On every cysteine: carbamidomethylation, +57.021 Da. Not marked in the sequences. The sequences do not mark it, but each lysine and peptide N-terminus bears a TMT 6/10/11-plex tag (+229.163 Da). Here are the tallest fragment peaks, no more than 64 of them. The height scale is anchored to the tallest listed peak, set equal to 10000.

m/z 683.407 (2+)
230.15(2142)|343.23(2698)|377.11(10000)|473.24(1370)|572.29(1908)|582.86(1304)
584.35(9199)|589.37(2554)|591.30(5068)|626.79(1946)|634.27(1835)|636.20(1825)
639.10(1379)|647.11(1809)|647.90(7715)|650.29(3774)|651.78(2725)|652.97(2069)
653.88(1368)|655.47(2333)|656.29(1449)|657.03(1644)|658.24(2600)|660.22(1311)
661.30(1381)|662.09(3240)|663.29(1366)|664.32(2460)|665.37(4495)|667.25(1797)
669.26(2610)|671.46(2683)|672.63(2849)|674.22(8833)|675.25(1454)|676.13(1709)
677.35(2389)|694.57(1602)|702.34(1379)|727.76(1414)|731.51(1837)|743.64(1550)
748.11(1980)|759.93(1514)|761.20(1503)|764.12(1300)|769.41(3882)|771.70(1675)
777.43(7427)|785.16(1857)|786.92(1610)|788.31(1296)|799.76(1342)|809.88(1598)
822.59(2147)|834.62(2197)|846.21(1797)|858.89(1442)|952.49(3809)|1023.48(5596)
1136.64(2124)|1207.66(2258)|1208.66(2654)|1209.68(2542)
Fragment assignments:
343.23	b1
473.24	a3
572.29	y5-NH3
589.37	y5
664.32	b4
674.22	precursor-H2O++
702.34	y6
777.43	b5
952.49	y8
1023.48	y9
Proposed peptide: LASYLPGFLR (0.50)

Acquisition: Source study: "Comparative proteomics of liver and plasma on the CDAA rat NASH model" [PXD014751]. The biological source of the sample is Rattus norvegicus. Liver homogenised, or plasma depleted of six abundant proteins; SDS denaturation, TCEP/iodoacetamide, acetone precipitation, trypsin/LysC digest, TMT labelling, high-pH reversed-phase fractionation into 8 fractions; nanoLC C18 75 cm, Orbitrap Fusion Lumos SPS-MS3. The sample: strain: Han Wistar (RjHan:WI); time: 12 weeks on diet; diet: CDAA and CSAA animals mixed in one TMT plex. The proteins were cleaved with trypsin. The instrument in this experiment was Orbitrap Fusion Lumos; ions were fragmented by CID. Expect fragment mass errors of up to 0.5 m/z.